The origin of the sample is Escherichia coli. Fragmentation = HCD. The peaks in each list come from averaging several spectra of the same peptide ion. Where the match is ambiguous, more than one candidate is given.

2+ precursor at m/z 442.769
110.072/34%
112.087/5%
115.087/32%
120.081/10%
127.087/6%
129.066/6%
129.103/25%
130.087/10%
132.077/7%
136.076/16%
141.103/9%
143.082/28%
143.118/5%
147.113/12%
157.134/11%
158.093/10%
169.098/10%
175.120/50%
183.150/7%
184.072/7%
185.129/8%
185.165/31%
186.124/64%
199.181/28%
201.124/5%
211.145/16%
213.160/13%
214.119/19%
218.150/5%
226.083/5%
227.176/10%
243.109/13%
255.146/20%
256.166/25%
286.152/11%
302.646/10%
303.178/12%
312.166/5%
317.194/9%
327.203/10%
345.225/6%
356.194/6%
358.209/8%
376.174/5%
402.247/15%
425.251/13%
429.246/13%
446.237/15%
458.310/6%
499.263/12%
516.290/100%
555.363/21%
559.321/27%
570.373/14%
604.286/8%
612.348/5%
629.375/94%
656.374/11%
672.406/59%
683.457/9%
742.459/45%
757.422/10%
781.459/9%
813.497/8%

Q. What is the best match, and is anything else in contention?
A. AALLNVQR 99%

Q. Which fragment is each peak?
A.
y(4)	516.290
y(5)	629.375
y(1)	175.120
y(6)	742.459
a(2)	115.087
b(2)	143.082
b(3)	256.166
y(3)	402.247
y(2)	303.178
y(4)-NH3	499.263
y(2)-NH3	286.152
int LNV	327.203
y(1)-NH3	158.093
y(7)	813.497
y(5)-NH3	612.348
imm(R-NH3)	112.087